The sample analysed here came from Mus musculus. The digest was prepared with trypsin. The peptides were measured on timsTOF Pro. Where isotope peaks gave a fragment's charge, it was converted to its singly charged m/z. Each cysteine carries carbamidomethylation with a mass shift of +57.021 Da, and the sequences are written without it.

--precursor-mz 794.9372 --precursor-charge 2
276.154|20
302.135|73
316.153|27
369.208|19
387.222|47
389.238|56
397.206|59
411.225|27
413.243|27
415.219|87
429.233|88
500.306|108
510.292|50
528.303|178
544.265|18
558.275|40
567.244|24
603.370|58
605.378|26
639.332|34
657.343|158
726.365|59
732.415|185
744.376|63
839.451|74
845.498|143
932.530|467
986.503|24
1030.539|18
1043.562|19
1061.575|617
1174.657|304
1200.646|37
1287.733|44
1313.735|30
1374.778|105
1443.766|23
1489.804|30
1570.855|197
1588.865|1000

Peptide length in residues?
Number of residues: 13.

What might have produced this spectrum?
* VDSLLESLEK(+86.04)IEK | probable, 90%

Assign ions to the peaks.
y2 = 276.154; b3 = 302.135; int DSL = 316.153; a4 = 387.222; y3 = 389.238; b4-H2O = 397.206; b4 = 415.219; int DSLL = 429.233; a5 = 500.306; b5-H2O = 510.292; b5 = 528.303; y4 = 603.370; b6-H2O = 639.332; b6 = 657.343; b7-H2O = 726.365; y5 = 732.415; b7 = 744.376; b8-H2O = 839.451; y6 = 845.498; y7 = 932.530; b9 = 986.503; y8-H2O = 1043.562; y8 = 1061.575; y9 = 1174.657; b10 = 1200.646; y10 = 1287.733; b11 = 1313.735; y11 = 1374.778; y12 = 1489.804; precursor = 1588.865

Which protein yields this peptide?
Heterogeneous nuclear ribonucleoproteins C1/C2 (Hnrnpc, Q9Z204), residues 208 to 220.

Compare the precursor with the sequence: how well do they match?
The error is -0.5 ppm, given a calculated m/z of 794.9376.

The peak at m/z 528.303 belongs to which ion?
The ion b5 gives the peak at m/z 528.303; it corresponds to the first 5 residues (VDSLL), charge 1+.